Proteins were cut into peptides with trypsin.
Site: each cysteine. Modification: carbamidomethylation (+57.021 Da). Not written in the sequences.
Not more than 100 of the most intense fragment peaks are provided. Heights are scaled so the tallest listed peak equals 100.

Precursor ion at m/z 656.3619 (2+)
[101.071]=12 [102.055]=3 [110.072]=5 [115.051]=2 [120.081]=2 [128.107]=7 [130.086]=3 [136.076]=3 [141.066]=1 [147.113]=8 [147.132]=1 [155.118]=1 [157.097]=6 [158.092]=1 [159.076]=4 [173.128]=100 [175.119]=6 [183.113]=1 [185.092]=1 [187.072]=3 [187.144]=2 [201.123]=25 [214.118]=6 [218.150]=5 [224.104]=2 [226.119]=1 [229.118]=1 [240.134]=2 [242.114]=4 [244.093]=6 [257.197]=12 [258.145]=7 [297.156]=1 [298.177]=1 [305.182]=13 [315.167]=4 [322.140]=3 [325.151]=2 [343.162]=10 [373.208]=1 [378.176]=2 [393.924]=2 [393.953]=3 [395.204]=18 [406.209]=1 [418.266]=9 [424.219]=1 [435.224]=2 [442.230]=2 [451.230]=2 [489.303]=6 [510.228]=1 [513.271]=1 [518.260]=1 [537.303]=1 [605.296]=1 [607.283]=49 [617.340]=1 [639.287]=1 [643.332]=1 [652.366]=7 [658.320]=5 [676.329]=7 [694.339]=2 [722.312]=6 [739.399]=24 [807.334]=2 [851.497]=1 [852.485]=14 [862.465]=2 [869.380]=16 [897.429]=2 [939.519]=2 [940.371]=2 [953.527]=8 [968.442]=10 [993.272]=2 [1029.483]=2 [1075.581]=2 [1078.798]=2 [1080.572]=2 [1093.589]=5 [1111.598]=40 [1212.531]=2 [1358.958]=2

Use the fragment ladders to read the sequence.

With m/z 656.3619 and charge 2+, the precursor has a neutral mass of 1310.709 Da.

The y series is read from the C-terminus and starts from water plus a proton (19.018):
y1 147.113: +128.095 = K
y2 218.150: +71.037 = A
y3 305.182: +87.032 = S
y4 418.266: +113.084 = L/I
y5 489.303: +71.037 = A
y6 652.366: +163.063 = Y
y7 739.399: +87.033 = S
y8 852.485: +113.086 = L/I
y9 953.527: +101.042 = T
y11 1111.598: +158.071 = a gap (could be A + S, or G + T, in either order)
MH+ exceeds the last y ion by 200.12, corresponding to a gap (could be L/I + S, or T + V, in either order)

b ladder from the N-terminus, baseline proton = 1.007:
b2 201.123: +200.116 = a gap (could be L/I + S, or T + V, in either order)
b3 258.145: +57.022 = G

Joining the ladders at b 258.145 and y 953.527: 101.05 = T

These steps get as far as <gap 200.116>GTTLSYALSAK, leaving the gaps open. Leu and Ile weigh the same, so both are written L.

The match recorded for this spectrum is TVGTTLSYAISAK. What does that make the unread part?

200.116 = TV (calculated 200.116)
The peptide's calculated mass is 1310.708 Da.

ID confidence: secure, 99%
Matched peaks: 147.113 = y1, 218.150 = y2, 305.182 = y3, 418.266 = y4, 489.303 = y5, 652.366 = y6, 739.399 = y7, 852.485 = y8, 953.527 = y9, 1111.598 = y11, 201.123 = b2, 258.145 = b3, 130.086 = y1-NH3, 1093.589 = y11-H2O, 183.113 = b2-H2O, 240.134 = b3-H2O, 442.230 = b5-H2O, 173.128 = a2, 141.066 = GT-H2O internal, 159.076 = GT internal, 322.140 = SYA internal, 373.208 = GTTL internal, 435.224 = LSYA internal, 136.076 = imm. Y
Looks chimeric with: VGGEVFDPDGYR, 2+, precursor 655.80. Ions: 157.097 = b2, 175.119 = y1, 214.118 = b3, 343.162 = b4, 395.204 = y3, 510.228 = y4, 607.283 = y5, 722.312 = y6, 869.380 = y7, 968.442 = y8